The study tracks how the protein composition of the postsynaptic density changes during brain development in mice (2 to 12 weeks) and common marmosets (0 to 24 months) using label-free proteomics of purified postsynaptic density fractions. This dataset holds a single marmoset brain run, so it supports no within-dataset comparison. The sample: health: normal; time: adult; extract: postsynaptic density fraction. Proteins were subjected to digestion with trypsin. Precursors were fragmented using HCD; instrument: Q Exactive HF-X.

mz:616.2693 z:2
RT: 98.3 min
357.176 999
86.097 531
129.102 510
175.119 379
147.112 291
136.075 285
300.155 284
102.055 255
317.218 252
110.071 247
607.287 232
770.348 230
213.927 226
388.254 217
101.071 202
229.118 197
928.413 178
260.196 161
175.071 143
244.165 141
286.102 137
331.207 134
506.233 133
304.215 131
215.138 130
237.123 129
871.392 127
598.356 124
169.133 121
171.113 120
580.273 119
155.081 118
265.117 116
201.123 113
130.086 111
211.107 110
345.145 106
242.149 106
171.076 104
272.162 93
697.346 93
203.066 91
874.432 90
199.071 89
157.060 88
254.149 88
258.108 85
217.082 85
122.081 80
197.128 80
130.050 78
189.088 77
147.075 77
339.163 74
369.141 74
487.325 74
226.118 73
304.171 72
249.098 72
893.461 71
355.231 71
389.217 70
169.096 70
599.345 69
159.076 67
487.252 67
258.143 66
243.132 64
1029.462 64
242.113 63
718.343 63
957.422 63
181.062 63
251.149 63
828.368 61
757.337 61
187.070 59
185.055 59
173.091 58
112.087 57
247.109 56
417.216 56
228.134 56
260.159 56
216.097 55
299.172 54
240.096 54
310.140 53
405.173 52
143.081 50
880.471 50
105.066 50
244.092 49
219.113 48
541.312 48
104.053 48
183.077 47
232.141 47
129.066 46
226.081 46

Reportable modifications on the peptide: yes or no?
Yes; carboxymethylation on C8.

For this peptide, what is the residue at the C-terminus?
Arginine (R)

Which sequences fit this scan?
DSTGTYTC[Carboxymethyl]VAR
Match confidence: very strong

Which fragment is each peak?
175.12,y1
506.23,y4
607.29,y5
770.35,y6
871.39,y7
928.41,y8
1029.46,y9
203.07,b2
185.06,b2-H2O
286.10,b3-H2O
175.07,a2
112.09,immonium R-NH3
136.08,immonium Y

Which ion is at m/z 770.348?
Peak at m/z 770.348, assigned y6: the last 6 residues (YTCVAR), charge 1+.

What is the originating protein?
Neuronal cell adhesion molecule (Nrcam, Q810U4, Mus musculus), residues 512 to 522; the same sequence is also encoded elsewhere (other genes: 1).